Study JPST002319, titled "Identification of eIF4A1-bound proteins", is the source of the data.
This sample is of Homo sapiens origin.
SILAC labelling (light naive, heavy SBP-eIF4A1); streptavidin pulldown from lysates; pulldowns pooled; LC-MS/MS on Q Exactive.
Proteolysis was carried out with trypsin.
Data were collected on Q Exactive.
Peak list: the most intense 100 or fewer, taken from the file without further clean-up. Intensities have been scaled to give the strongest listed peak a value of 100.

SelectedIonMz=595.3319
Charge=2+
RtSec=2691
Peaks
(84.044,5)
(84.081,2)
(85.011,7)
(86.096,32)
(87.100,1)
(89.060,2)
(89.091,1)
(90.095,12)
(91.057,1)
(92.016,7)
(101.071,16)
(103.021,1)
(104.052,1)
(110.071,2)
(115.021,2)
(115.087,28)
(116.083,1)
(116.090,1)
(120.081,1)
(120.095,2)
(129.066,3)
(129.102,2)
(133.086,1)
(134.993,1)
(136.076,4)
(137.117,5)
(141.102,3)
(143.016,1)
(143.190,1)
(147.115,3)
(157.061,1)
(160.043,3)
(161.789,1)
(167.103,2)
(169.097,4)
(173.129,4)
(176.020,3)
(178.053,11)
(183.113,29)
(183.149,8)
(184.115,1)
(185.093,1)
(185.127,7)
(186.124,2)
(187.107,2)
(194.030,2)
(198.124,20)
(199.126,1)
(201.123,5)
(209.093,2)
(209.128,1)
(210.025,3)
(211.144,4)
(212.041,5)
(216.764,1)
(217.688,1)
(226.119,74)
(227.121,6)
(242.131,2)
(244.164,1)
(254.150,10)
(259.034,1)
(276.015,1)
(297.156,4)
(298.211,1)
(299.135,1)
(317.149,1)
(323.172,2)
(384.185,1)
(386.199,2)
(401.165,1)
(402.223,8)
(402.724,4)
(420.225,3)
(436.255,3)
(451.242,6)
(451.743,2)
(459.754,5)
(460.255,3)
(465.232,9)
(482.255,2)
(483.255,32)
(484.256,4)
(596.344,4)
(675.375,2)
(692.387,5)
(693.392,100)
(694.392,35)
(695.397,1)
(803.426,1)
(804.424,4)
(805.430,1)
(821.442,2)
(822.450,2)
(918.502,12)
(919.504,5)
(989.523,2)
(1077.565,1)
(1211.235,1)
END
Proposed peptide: ISAPQPIPSNR[+10.0083] 0.99
Mods: a heavy SILAC label on R11
Monoisotopic mass: 1188.6490 Da
Precursor mass error: +0.2 ppm
Explained intensity: 74%
Bond coverage: 7 of 10
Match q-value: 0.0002
Protein: Inhibitor of Bruton tyrosine kinase (IBTK, Q9P2D0)
Location: 1088-1098
Protein's organism: Homo sapiens
Residues the ladder does not order: I1-S2, P6-I7, S9-N10
Peak annotations:
- 84.044: imm(Q-NH3)
- 86.096: imm(L/I)
- 87.100: imm(L/I) iso1
- 101.071: imm(Q)
- 141.102: internal AP-CO
- 169.097: internal AP
- 173.129: a2
- 183.113: b2-H2O
- 183.149: internal PI-CO
- 184.115: b2-H2O iso1
- 185.093: internal PS
- 185.127: y1
- 198.124: internal PQ-CO
- 199.126: internal PQ-CO iso1
- 201.123: b2
- 211.144: internal PI
- 226.119: internal PQ
- 227.121: internal PQ iso1
- 244.164: a3
- 254.150: b3-H2O
- 297.156: internal APQ
- 299.135: internal PSN
- 323.172: internal PQP
- 384.185: internal SAPQ
- 386.199: y3
- 402.223: y7-H2O^2
- 402.724: y7-H2O^2 iso1
- 436.255: internal PQPI
- 451.242: y8-NH3^2
- 451.743: y8-NH3^2 iso1
- 459.754: y8^2
- 460.255: y8^2 iso1
- 483.255: y4
- 484.256: y4 iso1
- 675.375: y6-H2O
- 693.392: y6
- 694.392: y6 iso1
- 695.397: y6 iso2
- 804.424: y7-NH3
- 805.430: y7-NH3 iso1
- 821.442: y7
- 822.450: y7 iso1
- 918.502: y8
- 919.504: y8 iso1